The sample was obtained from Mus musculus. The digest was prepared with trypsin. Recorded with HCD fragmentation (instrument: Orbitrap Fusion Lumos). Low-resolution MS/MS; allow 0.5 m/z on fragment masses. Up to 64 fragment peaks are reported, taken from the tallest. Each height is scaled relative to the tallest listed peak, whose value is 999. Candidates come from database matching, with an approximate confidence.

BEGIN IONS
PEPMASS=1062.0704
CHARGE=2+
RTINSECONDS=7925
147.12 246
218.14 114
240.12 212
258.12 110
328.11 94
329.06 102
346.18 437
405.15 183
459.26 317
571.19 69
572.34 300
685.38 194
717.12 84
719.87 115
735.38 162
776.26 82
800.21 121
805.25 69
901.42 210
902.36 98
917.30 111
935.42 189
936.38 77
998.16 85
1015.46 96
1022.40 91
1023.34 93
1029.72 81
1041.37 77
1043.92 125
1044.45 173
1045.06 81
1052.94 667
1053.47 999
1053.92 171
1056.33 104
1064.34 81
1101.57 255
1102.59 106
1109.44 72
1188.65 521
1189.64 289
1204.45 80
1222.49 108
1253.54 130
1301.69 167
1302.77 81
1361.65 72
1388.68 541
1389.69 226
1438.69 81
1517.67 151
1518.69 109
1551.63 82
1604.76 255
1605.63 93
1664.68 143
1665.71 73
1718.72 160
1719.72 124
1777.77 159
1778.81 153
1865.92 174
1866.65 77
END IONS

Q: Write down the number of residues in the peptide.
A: Length: 19 residues.

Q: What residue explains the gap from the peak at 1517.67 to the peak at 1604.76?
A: Peak-to-peak difference 87.09; matches serine (S), residue mass 87.03.

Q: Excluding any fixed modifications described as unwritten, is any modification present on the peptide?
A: No, none to report.

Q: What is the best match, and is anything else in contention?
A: EKFNSESLSSLTDILIQAK
Probability: 99%

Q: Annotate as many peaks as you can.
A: [(147.12, "y1"), (218.14, "y2"), (346.18, "y3"), (459.26, "y4"), (572.34, "y5"), (685.38, "y6"), (901.42, "y8"), (1101.57, "y10"), (1188.65, "y11"), (1301.69, "y12"), (1388.68, "y13"), (1517.67, "y14"), (1604.76, "y15"), (1718.72, "y16"), (1865.92, "y17"), (258.12, "b2"), (405.15, "b3"), (735.38, "b6"), (935.42, "b8"), (1022.40, "b9"), (1109.44, "b10"), (1222.49, "b11"), (1438.69, "b13"), (719.87, "b13^2"), (1551.63, "b14"), (1664.68, "b15"), (1777.77, "b16"), (328.11, "y3-H2O"), (329.06, "y3-NH3"), (240.12, "b2-H2O"), (717.12, "b6-H2O"), (805.25, "b7-NH3"), (917.30, "b8-H2O"), (1204.45, "b11-H2O"), (1053.47, "p-H2O^2"), (902.36, "y8+i"), (936.38, "b8+i"), (1102.59, "y10+i"), (1189.64, "y11+i"), (1302.77, "y12+i"), (1389.69, "y13+i"), (1518.69, "y14+i"), (1605.63, "y15+i"), (1665.71, "b15+i"), (1719.72, "y16+i"), (1778.81, "b16+i")]